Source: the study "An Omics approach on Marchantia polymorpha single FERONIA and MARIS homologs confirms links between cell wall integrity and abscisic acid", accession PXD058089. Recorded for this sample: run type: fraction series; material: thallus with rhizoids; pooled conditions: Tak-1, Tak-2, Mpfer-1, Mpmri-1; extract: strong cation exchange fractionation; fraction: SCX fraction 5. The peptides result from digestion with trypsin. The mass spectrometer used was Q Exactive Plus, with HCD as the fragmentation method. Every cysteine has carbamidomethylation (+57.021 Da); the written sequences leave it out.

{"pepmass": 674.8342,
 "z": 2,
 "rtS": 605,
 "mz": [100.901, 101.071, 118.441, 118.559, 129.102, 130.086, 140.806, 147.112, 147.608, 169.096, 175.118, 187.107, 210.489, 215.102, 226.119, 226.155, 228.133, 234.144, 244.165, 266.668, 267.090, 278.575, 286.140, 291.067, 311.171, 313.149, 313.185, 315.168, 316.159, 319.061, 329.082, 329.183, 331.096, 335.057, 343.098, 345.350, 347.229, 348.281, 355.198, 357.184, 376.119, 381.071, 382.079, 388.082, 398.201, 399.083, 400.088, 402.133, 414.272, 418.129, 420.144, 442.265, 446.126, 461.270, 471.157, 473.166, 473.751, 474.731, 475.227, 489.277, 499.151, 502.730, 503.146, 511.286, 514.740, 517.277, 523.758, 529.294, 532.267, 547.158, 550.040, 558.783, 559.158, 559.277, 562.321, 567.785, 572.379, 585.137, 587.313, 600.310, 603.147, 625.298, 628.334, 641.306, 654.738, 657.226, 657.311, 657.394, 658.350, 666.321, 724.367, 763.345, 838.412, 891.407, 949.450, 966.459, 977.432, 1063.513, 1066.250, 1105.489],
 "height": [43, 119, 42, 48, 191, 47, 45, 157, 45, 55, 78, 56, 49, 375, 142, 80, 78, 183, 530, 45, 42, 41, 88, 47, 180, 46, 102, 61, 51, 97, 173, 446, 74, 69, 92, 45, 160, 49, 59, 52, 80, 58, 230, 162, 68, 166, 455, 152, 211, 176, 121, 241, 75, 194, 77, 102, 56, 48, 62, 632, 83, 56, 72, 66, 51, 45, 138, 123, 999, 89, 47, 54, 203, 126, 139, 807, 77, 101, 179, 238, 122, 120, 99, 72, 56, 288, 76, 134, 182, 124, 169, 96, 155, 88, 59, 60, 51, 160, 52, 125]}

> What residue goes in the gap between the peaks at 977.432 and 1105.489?
Gap 128.057: glutamine (Q), residue mass 128.059.

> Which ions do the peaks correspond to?
y1+ +K = 147.112, y2+ +P = 244.165, y5+ +SQQ = 587.313, y6+ +H = 724.367, y7+ +N = 838.412, y8+ +Q = 966.459, y9+ +P = 1063.513, y9++ = 532.267, y10++ +A = 567.785, b2+ +VD = 215.102, b3+ +A = 286.140, b6+ +PQN = 625.298, b9+ +HSQ = 977.432, b10+ +Q = 1105.489, y1-H2O+ = 129.102, y1-NH3+ = 130.086, y2-H2O+ = 226.155, y3-NH3+ = 355.198, y8-NH3+ = 949.450, y8-H2O++ = 474.731, y8-NH3++ = 475.227, y9-NH3++ = 523.758, y10-H2O++ = 558.783, y10-NH3++ = 559.277, a2+ = 187.107, precursor-NH3++ = 666.321, Q immonium = 101.071

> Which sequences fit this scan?
VDAPQNHSQQPK
Posterior probability: 99%

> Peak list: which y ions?
y1, y2, y5, y6, y7, y8, y9 and y10.